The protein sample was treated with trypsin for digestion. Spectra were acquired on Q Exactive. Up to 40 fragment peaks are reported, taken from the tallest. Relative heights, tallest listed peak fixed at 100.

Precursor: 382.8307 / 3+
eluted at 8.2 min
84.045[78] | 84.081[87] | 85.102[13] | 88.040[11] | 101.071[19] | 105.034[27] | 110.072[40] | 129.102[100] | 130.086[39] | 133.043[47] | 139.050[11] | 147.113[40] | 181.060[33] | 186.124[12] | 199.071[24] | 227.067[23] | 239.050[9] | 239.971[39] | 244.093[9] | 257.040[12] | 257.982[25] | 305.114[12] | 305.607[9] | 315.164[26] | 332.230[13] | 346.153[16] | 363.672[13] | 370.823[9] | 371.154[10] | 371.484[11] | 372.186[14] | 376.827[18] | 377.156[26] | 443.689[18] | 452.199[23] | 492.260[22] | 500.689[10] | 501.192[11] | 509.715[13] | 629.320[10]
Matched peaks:
129.102,y1-H2O+
84.081,K-NH3 immonium
84.045,Q-NH3 immonium
133.043,C(cam) immonium
147.113,y1+
110.072,H immonium
130.086,y1-NH3+
377.156,parent-NH3+++
315.164,y5++
452.199,y7++
227.067,b2-NH3+
492.260,y4+
101.071,a1+
443.689,y7-NH3++
376.827,parent-H2O+++
346.153,int. C[Carbamidomethyl]GK
372.186,y6++
363.672,y6-NH3++
509.715,y8++
332.230,y3+
88.040,D immonium
501.192,b8++ isotope
500.689,b8++
629.320,y5+
244.093,b2+
Best hit: QDC[Carbamidomethyl]NHC[Carbamidomethyl]GKK
Est. probability: 99%
Elemental formula: C43H71N17O16S2 | Precursor error: -0.3 ppm | Intensity explained: 74% | Bond coverage: 7 of 8 | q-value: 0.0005 | Measured neutral mass: 1145.470 Da